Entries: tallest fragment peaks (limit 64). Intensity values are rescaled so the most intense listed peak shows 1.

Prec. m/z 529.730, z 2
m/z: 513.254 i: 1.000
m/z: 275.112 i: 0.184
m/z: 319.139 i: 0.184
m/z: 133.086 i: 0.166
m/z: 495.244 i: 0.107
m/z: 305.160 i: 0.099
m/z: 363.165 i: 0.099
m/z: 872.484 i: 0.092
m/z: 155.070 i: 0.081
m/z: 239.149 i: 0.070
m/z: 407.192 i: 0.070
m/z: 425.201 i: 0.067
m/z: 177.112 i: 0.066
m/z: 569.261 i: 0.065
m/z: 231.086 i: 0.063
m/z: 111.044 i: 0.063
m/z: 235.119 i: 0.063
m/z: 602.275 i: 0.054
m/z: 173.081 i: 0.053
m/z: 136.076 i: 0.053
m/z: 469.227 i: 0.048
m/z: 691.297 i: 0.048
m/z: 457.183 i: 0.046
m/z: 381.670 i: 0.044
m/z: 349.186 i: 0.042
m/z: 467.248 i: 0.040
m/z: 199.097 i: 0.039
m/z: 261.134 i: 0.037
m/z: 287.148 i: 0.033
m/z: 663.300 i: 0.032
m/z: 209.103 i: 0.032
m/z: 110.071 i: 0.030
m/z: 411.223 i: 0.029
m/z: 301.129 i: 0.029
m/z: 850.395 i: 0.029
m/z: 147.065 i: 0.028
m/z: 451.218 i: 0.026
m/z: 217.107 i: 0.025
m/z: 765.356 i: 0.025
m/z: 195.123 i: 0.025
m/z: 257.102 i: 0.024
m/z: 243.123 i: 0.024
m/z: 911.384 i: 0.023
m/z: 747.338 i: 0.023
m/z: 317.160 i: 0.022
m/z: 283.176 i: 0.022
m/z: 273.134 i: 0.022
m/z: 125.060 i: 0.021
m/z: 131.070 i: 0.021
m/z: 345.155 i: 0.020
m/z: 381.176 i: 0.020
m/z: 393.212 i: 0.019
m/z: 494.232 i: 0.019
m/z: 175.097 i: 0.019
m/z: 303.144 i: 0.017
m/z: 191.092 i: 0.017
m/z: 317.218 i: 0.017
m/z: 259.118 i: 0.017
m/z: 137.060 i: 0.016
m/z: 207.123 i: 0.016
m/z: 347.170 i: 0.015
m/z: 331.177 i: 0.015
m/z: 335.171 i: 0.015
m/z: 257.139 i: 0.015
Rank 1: FHGDPHAMF
Certainty: 0.90
Chemical formula: C49H63N13O12S; Theoretical neutral mass: 1057.4440 Da; Matched intensity: 8%; Taxon: Homo sapiens; Neutral mass: 1057.445 Da; Order not fixed by the main ion series: H2-D4, P5-H6, M8-F9
Annotated peaks: 602.275 y5+, 691.297 b6+, 457.183 b4+, 381.670 b7++, 663.300 a6+, 110.071 H immonium, 911.384 y8+, 257.139 a2+

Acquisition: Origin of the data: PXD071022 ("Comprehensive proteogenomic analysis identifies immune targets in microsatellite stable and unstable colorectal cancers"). Sample origin: Homo sapiens. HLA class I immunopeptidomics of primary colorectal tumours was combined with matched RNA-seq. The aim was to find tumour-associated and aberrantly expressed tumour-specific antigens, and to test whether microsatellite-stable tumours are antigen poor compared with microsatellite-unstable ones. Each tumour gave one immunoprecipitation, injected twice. Sample details: material: primary tumor tissue (colon); clinical group: colorectal adenocarcinoma; extract: HLA class I peptides (W6/32 immunoprecipitation). Digestion protocol: none (no protease). Mass spectrometer used: Orbitrap Ascend.